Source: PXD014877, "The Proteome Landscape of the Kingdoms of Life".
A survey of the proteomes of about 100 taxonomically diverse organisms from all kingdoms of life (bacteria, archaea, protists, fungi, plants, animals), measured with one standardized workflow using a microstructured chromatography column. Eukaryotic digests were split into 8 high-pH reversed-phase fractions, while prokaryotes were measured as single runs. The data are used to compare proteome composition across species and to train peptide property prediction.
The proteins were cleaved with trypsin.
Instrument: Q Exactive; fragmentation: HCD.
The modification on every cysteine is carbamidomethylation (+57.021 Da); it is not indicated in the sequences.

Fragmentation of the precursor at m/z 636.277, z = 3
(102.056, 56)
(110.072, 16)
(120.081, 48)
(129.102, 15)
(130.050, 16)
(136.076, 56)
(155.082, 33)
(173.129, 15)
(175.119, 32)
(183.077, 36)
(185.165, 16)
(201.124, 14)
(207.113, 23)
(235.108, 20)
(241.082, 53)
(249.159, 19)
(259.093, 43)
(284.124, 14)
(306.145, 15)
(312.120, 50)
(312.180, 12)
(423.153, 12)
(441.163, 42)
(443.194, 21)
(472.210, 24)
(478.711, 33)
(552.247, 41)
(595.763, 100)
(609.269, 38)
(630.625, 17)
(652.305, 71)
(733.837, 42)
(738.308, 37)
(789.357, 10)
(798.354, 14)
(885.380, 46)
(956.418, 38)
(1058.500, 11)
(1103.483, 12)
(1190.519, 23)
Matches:
1) [-17.0265]-QAEEYLSFAFEHCHR [99%]
PTMs: cyclisation to pyroglutamate on the N-terminus
Cleavages seen: 13 of 14
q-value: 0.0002
Measured neutral mass: 1905.809 Da
Ions assigned: 102.06: imm. E; 110.07: imm. H; 120.08: imm. F; 136.08: imm. Y; 155.08: a2; 173.13: internal LS-CO; 175.12: y1; 183.08: b2; 201.12: internal LS; 207.11: internal SF-CO; 235.11: internal SF; 241.08: internal EE-H2O; 259.09: internal EE; 284.12: a3; 306.15: internal SFA; 312.12: b3; 312.18: y2; 423.15: b4-H2O; 441.16: b4; 443.19: y6 2+; 472.21: y3; 478.71: y7 2+; 552.25: y8 2+; 595.76: y9 2+; 609.27: y4; 652.31: y10 2+; 733.84: y11 2+; 738.31: y5; 789.36: y12-H2O 2+; 798.35: y12 2+; 885.38: y6; 956.42: y7; 1103.48: y8; 1190.52: y9